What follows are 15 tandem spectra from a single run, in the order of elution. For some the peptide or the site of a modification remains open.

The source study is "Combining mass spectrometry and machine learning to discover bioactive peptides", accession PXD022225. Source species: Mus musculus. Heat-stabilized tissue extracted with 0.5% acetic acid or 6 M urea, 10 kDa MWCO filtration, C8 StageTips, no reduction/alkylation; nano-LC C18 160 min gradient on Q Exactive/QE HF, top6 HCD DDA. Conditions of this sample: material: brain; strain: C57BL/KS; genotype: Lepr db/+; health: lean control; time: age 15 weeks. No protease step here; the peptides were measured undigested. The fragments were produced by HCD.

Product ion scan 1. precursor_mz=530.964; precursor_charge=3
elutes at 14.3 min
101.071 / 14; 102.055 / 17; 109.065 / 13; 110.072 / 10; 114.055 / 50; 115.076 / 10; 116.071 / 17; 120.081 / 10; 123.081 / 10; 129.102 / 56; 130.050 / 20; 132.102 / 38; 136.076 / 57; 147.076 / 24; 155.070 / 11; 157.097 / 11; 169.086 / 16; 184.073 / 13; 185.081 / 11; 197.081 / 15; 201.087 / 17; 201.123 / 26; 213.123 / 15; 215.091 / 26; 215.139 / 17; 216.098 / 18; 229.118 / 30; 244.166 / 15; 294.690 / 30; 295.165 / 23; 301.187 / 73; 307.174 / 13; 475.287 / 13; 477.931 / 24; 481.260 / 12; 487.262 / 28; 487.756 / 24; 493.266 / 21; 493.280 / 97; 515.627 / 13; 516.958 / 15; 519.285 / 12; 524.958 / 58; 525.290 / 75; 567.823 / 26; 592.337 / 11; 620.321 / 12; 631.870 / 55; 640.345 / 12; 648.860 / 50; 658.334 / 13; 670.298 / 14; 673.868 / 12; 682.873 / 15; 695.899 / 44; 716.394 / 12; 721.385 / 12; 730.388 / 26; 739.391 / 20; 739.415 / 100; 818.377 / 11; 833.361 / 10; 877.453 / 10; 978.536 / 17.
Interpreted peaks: nothing assigned
Candidate peptides: unassigned

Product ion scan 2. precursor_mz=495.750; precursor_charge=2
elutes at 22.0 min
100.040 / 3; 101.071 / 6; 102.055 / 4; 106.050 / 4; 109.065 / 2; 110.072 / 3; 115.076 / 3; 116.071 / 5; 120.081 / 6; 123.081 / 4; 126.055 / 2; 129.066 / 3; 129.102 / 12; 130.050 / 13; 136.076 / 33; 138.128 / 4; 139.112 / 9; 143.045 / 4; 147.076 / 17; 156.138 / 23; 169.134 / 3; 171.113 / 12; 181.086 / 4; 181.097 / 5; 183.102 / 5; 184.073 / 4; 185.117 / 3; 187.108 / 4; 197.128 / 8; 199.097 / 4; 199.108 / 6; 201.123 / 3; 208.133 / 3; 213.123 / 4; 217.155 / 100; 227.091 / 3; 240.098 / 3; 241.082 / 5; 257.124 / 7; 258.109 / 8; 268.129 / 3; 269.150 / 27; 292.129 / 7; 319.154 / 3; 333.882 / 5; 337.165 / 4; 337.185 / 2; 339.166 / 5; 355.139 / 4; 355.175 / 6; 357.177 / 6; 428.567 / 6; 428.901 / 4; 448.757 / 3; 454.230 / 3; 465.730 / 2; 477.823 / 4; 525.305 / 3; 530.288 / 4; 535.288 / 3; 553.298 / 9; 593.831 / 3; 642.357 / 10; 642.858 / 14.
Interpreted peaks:
147.076  y1
199.108  b2
357.177  b4
454.230  b5
553.298  b6
129.066  y1-H2O
130.050  y1-NH3
257.124  y2-H2O
258.109  y2-NH3
181.097  b2-H2O
268.129  b3-H2O
339.166  b4-H2O
535.288  b6-H2O
171.113  a2
525.305  a6
101.071  imm Q
136.076  imm Y
Candidate peptides:
  PTSAPVYQQ | 95%
PTMs: none
Taxon: Mus musculus

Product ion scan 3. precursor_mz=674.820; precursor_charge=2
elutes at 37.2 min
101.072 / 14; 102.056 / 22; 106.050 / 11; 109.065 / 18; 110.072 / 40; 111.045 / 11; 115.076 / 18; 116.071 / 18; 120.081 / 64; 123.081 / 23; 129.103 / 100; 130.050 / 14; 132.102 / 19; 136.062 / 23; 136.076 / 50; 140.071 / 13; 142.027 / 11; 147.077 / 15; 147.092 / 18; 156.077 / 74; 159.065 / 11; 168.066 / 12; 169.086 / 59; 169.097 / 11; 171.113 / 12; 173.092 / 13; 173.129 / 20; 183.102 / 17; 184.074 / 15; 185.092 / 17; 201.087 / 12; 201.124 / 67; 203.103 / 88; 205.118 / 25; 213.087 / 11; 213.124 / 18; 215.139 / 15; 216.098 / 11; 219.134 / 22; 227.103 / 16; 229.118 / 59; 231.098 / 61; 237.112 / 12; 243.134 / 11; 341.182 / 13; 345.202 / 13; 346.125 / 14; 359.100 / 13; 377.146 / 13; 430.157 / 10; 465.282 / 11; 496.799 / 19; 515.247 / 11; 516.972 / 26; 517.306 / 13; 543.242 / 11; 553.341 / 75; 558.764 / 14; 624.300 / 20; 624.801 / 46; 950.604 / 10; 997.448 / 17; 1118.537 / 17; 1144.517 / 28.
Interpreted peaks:
106.050  y1
205.118  y2
515.247  y4
1118.537  y10
231.098  b2
346.125  b3
997.448  b9
1144.517  b10
213.087  b2-H2O
203.103  a2
102.056  imm E
120.081  imm F
136.076  imm Y
Candidate peptides:
  TEDGTTTKYFVS | 98%
PTMs: none
Taxon: Mus musculus

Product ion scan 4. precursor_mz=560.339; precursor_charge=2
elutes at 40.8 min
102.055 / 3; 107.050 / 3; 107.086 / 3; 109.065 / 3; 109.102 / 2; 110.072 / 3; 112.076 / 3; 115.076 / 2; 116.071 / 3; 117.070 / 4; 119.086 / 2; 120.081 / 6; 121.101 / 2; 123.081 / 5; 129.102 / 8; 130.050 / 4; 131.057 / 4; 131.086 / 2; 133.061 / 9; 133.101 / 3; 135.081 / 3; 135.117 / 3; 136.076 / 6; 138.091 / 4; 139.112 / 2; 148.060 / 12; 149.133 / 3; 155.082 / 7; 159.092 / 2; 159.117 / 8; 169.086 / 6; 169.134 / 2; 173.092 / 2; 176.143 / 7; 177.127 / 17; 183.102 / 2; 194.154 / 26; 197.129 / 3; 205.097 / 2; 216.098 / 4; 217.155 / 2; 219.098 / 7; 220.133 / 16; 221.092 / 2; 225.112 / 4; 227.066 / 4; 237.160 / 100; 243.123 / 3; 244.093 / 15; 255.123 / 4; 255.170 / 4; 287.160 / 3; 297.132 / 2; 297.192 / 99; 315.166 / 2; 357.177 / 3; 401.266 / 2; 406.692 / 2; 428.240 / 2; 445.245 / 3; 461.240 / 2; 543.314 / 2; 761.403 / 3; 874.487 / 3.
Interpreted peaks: nothing assigned
Candidate peptides: unidentified

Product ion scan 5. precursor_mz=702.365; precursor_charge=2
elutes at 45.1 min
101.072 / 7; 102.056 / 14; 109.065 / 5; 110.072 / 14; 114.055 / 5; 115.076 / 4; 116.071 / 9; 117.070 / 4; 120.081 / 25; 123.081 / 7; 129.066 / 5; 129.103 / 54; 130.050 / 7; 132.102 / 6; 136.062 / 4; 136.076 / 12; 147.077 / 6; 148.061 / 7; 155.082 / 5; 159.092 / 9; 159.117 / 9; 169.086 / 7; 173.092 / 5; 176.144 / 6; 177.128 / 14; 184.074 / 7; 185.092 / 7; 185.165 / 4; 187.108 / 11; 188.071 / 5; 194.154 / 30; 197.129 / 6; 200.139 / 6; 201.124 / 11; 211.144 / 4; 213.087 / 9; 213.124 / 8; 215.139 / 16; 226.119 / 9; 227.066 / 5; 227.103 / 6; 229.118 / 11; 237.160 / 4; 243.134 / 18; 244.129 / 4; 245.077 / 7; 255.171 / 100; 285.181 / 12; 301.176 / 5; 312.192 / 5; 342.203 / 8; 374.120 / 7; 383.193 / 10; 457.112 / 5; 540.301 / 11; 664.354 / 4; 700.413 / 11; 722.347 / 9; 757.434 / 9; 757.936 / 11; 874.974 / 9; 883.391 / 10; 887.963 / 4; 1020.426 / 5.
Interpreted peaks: nothing assigned
Candidate peptides: no confident match

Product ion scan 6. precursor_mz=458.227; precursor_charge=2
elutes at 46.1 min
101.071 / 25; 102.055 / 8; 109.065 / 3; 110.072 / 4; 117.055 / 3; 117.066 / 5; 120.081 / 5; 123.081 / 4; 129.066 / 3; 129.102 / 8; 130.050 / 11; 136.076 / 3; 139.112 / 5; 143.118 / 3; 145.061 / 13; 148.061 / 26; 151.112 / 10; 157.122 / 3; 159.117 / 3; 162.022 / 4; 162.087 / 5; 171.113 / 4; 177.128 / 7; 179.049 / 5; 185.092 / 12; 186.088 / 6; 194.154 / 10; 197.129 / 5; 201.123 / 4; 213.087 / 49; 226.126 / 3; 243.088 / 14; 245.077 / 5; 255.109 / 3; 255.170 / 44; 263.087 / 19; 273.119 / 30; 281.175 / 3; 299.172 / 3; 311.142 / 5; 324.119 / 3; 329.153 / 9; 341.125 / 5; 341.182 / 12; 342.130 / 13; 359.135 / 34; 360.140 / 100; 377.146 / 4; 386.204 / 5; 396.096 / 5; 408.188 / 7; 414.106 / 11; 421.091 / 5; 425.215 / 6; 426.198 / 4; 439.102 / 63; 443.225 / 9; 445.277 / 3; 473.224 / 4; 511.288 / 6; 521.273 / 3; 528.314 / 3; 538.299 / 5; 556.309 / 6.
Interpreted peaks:
148.061  y1
263.087  y2
360.140  y3
473.224  y4
145.061  b2
273.119  b3
386.204  b4
443.225  b5
556.309  b6
130.050  y1-H2O
245.077  y2-H2O
342.130  y3-H2O
255.109  b3-H2O
425.215  b5-H2O
426.198  b5-NH3
538.299  b6-H2O
117.066  a2
528.314  a6
299.172  int GQL
101.071  imm Q
102.055  imm E
Candidate peptides:
  SGQLGLPDE | 98%
PTMs: none
Taxon: Mus musculus

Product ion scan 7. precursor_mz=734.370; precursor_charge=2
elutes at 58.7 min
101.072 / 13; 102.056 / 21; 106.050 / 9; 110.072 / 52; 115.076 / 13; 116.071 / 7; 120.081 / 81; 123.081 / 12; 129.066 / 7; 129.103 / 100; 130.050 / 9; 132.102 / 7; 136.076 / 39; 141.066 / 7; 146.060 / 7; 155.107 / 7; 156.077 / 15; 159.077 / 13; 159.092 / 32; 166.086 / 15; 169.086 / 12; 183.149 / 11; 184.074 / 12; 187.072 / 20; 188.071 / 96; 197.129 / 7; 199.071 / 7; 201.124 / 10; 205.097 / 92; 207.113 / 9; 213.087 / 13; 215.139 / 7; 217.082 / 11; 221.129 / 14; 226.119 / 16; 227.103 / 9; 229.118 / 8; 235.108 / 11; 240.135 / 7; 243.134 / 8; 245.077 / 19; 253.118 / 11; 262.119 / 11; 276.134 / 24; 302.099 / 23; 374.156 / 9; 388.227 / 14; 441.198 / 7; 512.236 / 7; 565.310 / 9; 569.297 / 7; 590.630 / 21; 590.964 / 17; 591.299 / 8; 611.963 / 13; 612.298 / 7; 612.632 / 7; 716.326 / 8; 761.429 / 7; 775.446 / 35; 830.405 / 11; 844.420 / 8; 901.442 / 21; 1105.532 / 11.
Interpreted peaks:
166.086  y1
253.118  y2
830.405  b8
901.442  b9
235.108  y2-H2O
120.081  imm F
Candidate peptides:
  KPLMGSTDARASSF | 50%

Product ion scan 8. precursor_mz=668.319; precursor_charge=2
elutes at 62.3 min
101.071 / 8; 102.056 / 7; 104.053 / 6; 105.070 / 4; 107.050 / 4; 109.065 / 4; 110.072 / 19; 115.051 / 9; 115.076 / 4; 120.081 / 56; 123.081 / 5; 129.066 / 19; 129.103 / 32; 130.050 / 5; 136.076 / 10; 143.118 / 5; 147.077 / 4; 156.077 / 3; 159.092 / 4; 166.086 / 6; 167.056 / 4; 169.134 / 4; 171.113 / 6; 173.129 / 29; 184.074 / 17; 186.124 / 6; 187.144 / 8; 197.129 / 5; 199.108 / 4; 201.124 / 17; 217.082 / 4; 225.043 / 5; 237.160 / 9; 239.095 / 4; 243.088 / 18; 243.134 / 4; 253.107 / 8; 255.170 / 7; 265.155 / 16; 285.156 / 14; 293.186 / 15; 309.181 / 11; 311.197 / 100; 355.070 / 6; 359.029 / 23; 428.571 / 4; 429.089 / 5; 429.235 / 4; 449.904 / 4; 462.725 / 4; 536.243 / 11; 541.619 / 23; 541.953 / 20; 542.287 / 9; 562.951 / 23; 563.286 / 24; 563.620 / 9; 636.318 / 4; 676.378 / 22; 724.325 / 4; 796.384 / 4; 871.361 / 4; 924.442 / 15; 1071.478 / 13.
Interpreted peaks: nothing assigned
Candidate peptides: not identified

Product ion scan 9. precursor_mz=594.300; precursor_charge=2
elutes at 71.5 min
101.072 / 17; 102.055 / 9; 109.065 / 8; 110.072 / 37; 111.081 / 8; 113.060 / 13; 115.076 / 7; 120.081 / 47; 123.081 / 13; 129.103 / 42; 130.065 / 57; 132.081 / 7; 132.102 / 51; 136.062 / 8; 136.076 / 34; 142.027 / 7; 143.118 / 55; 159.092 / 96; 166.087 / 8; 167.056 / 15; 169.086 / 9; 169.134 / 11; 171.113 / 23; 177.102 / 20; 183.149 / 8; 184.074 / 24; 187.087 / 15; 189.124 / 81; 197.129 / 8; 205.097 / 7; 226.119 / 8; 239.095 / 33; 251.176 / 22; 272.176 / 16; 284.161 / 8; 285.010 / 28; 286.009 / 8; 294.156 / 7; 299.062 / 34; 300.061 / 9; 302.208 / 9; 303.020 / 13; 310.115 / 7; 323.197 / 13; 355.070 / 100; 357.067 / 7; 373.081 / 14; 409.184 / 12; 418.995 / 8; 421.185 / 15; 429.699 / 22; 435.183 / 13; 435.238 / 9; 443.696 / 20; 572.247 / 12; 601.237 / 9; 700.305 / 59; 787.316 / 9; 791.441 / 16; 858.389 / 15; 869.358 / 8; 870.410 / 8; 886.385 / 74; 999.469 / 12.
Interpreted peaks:
132.102  y1
189.124  y2
302.208  y3
294.156  b3
409.184  b4
572.247  b5
700.305  b6
886.385  b7
443.696  b7++
999.469  b8
171.113  y2-H2O
869.358  b7-NH3
435.183  b7-NH3++
129.103  a2
858.389  a7
310.115  int GHD
101.072  imm Q
110.072  imm H
136.076  imm Y
159.092  imm W
Candidate peptides:
  VGHDYQWIGL | 99%
PTMs: none
Taxon: Mus musculus

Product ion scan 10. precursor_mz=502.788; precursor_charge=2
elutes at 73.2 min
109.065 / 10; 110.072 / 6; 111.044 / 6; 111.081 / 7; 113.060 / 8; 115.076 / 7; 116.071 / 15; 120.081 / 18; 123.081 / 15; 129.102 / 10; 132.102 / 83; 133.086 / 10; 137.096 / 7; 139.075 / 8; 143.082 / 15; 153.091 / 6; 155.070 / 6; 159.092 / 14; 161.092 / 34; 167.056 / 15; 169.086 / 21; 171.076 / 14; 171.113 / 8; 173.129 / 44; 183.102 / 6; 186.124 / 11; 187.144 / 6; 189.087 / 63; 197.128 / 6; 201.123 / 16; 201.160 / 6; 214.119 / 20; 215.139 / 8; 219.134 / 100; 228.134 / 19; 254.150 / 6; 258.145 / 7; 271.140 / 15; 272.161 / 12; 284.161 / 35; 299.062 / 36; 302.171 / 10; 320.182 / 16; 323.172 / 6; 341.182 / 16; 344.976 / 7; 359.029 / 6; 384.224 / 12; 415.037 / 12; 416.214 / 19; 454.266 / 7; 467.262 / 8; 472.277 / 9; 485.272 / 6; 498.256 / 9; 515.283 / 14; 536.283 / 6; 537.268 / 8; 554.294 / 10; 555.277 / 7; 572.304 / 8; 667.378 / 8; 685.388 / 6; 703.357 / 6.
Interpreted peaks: nothing assigned
Candidate peptides: unidentified

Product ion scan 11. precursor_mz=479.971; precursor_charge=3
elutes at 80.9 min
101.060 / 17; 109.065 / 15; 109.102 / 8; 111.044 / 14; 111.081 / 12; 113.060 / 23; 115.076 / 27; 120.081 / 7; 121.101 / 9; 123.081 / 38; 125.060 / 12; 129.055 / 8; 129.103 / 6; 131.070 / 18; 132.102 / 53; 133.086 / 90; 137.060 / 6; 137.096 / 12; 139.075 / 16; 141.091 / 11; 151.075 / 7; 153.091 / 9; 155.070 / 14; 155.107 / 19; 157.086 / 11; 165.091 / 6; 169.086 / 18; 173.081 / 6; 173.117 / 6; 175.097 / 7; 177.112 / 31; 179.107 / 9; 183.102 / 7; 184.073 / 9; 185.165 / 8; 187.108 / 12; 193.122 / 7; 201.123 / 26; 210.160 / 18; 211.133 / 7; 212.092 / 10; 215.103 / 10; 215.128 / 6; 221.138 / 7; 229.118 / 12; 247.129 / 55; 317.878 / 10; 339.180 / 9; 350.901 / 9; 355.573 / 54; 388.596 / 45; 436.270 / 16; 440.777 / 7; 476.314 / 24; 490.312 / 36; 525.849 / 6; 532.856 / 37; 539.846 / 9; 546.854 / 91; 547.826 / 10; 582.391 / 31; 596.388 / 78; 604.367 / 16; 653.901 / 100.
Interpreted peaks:
132.102  y1
247.129  y2
440.777  b8++
490.312  b9++
546.854  b10++
596.388  b11++
653.901  b12++
229.118  y2-H2O
Candidate peptides:
  [Acetyl]-AARRALKAVLVDL | 90%
PTMs: acetylation on the N-terminus
Taxon: Mus musculus

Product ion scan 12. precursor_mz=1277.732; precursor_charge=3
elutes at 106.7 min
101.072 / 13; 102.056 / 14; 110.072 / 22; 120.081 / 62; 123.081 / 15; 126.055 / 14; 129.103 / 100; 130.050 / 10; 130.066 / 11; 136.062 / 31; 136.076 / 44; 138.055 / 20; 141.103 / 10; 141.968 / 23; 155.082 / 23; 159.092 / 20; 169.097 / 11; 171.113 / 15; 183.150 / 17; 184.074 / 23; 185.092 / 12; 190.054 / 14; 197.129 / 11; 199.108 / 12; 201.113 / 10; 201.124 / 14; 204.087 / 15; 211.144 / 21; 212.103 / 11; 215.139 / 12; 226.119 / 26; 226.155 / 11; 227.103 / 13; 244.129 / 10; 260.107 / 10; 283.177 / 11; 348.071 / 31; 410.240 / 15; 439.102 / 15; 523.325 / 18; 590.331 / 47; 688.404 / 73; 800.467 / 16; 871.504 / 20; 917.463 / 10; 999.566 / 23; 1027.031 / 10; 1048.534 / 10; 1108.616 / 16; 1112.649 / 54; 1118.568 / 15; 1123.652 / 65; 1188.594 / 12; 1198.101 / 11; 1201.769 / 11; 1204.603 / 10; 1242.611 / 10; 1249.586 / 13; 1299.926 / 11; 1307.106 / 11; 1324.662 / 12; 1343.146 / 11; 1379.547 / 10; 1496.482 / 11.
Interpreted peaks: nothing assigned
Candidate peptides: none found

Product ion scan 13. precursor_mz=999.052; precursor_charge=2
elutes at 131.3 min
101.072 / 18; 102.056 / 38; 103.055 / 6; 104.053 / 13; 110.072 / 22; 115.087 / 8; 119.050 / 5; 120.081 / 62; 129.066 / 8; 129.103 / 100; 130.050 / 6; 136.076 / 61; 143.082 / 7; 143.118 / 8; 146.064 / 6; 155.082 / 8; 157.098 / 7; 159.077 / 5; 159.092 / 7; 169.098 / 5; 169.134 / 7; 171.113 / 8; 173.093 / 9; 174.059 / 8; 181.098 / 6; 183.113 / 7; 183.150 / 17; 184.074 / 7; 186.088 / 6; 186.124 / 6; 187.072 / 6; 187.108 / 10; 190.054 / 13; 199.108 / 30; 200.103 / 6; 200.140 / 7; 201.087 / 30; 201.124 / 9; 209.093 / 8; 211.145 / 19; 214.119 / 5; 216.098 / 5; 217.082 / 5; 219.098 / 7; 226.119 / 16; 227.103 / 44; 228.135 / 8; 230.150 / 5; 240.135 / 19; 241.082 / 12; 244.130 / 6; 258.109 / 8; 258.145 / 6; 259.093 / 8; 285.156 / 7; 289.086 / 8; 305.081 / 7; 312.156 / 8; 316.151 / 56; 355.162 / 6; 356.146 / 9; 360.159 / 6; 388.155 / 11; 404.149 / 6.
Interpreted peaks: nothing assigned
Candidate peptides: none found

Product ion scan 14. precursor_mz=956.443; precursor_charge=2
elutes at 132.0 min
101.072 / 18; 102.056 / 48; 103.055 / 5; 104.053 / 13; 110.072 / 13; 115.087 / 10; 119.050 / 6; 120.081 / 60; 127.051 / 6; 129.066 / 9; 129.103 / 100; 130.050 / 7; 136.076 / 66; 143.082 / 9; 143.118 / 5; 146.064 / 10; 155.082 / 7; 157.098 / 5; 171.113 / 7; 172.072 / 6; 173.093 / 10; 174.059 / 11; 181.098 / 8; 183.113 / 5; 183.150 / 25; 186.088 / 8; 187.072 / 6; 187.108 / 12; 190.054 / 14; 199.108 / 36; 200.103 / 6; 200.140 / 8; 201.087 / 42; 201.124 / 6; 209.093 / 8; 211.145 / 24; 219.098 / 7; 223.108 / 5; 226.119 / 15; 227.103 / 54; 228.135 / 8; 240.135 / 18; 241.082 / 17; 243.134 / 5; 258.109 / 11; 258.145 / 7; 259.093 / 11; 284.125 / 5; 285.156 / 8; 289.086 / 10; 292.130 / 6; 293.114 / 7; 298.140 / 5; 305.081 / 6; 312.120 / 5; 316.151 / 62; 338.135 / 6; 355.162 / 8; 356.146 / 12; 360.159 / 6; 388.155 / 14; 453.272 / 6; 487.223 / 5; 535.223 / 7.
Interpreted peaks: nothing assigned
Candidate peptides: no peptide assigned

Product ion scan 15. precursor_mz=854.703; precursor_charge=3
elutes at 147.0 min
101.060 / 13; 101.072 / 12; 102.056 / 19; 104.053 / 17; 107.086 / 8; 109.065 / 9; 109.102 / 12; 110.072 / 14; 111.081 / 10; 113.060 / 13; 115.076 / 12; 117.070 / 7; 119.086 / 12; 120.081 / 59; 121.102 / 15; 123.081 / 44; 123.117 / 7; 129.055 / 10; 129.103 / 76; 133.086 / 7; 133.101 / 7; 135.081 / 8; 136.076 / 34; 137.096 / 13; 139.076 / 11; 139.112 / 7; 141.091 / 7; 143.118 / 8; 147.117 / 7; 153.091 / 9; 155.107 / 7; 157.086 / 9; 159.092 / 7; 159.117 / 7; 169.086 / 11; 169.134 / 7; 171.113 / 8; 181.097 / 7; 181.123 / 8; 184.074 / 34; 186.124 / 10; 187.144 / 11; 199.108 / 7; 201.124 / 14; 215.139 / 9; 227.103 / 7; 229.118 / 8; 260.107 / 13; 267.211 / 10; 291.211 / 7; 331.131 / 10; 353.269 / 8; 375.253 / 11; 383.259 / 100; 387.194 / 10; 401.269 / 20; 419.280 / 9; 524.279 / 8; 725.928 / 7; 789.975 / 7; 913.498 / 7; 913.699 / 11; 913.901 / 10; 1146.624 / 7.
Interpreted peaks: nothing assigned
Candidate peptides: not identified